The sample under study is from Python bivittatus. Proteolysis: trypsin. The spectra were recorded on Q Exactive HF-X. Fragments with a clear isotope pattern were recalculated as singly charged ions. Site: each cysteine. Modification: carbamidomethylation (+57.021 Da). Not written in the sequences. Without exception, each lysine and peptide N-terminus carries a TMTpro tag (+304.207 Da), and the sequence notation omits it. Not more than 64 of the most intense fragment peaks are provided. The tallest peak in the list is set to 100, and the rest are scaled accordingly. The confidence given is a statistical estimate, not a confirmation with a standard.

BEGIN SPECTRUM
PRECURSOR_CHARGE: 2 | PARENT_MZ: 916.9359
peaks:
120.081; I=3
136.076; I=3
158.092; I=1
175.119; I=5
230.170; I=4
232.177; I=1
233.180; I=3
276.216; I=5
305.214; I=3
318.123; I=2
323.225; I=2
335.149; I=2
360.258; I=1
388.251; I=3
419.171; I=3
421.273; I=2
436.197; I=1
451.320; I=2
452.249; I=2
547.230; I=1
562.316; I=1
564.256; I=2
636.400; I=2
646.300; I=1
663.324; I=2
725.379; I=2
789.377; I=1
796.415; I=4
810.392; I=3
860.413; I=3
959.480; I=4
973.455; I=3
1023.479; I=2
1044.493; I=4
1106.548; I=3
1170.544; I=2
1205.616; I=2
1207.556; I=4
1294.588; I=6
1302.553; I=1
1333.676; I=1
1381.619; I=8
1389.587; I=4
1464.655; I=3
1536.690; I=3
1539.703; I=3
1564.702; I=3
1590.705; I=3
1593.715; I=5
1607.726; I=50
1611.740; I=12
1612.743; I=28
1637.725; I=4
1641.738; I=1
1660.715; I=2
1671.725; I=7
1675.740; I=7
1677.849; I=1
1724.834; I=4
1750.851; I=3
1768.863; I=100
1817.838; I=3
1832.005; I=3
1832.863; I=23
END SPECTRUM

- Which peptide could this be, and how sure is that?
  M(ox)SSYAYFVQTCR
Confidence: 0.99

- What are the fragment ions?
  - 175.119: y1 +R
- 335.149: y2 +C
- 436.197: y3 +T
- 564.256: y4 +Q
- 663.324: y5 +V
- 810.392: y6 +F
- 973.455: y7 +Y
- 1044.493: y8 +A
- 1207.556: y9 +Y
- 1294.588: y10 +S
- 1381.619: y11 +S
- 452.249: b1 +M(ox)
- 789.377: b4 +SSY
- 860.413: b5 +A
- 1023.479: b6 +Y
- 1170.544: b7 +F
- 158.092: y1-NH3
- 318.123: y2-NH3
- 419.171: y3-NH3
- 547.230: y4-NH3
- 646.300: y5-NH3
- 562.316: b3-CH4SO
- 725.379: b4-CH4SO
- 796.415: b5-CH4SO
- 959.480: b6-CH4SO
- 1106.548: b7-CH4SO
- 1205.616: b8-CH4SO
- 1333.676: b9-CH4SO
- 1641.738: b11-NH3
- 1832.863: parent
- 120.081: imm(F)
- 136.076: imm(Y)
- 305.214: whole tag